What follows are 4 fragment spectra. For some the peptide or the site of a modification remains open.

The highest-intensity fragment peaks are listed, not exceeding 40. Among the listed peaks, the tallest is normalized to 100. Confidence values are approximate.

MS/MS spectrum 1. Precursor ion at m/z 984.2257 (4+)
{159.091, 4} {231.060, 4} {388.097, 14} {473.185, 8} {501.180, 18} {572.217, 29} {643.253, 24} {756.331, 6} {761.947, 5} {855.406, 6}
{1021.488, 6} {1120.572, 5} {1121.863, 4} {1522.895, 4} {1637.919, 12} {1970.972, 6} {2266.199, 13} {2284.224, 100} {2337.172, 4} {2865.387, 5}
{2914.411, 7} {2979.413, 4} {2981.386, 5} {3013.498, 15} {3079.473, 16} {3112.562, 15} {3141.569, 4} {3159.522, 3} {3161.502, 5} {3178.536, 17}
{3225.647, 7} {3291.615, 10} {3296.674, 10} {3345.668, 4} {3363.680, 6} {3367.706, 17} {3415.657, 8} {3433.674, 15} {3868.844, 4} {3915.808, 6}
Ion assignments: y14 1522.90, y14++ 761.95, y15 +D 1637.92, y22 2284.22, b2 +DD 231.06, y22-H2O 2266.20
Proposed peptide: DDDIAALVVDN[+0.9840]GSGM[+15.9949]C[+57.0215]KAGFAGDDAPRAVFPSIVGRPR - uncertain, 50%; else DDDIAALVVDNGSGM[+15.9949]C[+57.0215]KAGFAGDDAPRAVFPSIVGRPR with an M+1 precursor - outside chance, 10%

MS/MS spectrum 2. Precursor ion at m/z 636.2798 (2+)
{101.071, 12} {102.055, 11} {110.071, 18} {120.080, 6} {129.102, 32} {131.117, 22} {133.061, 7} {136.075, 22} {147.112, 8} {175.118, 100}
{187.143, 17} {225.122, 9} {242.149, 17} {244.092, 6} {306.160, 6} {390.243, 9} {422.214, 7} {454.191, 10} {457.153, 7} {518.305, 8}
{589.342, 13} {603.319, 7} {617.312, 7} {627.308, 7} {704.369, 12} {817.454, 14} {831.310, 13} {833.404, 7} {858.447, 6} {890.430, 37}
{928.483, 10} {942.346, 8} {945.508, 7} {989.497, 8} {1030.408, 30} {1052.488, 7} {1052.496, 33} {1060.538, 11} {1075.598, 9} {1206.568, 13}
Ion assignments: y1 +R 175.12, y2 +M 306.16, y3 +C[+47.9847] 457.15, y6 +MKD 831.31, y8 +AQ 1030.41, b2 +LQ 242.15, y7-NH3 942.35, b2-NH3 225.12, imm(Q) 101.07
Proposed peptide: LQAQMKDC[+47.9847]MR - probable, 90%
Elemental formula: C48H86N16O18S3 | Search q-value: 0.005

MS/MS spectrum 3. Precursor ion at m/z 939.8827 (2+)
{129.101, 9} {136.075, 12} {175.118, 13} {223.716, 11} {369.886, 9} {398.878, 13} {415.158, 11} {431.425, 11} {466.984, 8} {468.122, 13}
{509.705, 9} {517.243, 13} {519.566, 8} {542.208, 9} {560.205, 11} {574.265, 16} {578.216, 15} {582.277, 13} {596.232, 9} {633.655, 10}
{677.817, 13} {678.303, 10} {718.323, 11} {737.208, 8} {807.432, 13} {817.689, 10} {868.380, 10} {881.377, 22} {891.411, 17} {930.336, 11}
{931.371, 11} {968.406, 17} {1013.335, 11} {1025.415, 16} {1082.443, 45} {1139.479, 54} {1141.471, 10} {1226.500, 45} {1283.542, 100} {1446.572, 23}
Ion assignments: y1 +R 175.12, y7 517.24, y8 +G 574.27, y10 +GS 718.32, y11 +Y 881.38, y12 +S 968.41, y13 +G 1025.42, y14 +G 1082.44, y15 +G 1139.48, y16 +S 1226.50, y17 +G 1283.54, y18 +Y 1446.57, b7 596.23, b6-H2O 415.16, b7-H2O 578.22, prec-NH3++ 931.37, imm(Y) 136.08
Proposed peptide: GSGGSSYGSGGGSYGSGGGGGGGR - probable, 90%
Elemental formula: C72H107N27O33 | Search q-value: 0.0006 | Peptide ends: one end was not made by the enzyme

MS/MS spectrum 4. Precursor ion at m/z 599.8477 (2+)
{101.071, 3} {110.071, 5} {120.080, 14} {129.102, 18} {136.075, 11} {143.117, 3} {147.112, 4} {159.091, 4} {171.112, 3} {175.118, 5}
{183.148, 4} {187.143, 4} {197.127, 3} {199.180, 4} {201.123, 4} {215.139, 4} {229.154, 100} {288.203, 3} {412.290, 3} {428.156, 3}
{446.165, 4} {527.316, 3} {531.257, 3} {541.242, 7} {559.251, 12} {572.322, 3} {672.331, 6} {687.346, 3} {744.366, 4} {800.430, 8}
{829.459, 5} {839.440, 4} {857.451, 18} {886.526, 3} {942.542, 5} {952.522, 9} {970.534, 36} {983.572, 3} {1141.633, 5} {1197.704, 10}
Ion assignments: y2 +PL 229.15, b2 +GL 171.11, b7 744.37, b8 +I 857.45, b9 +I 970.53, b8-H2O 839.44, b9-H2O 952.52, a2 143.12, a8 829.46, a9 942.54, int(TI-CO) 187.14, int(TI-H2O) 197.13, int(TI) 215.14, int(PSC[+57.0215]T) 446.17, int(PSC[+57.0215]TI) 559.25, int(PSC[+57.0215]TII) 672.33
Proposed peptide: GLKPSC[+57.0215]TIIPL - favoured, 80%

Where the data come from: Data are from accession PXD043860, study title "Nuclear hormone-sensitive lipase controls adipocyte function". organism=Homo sapiens. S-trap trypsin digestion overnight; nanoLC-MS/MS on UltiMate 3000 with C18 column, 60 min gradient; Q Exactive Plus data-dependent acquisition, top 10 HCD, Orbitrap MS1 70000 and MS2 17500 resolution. The enzyme used for digestion was trypsin. Note that fragments of known charge are reported as if singly charged.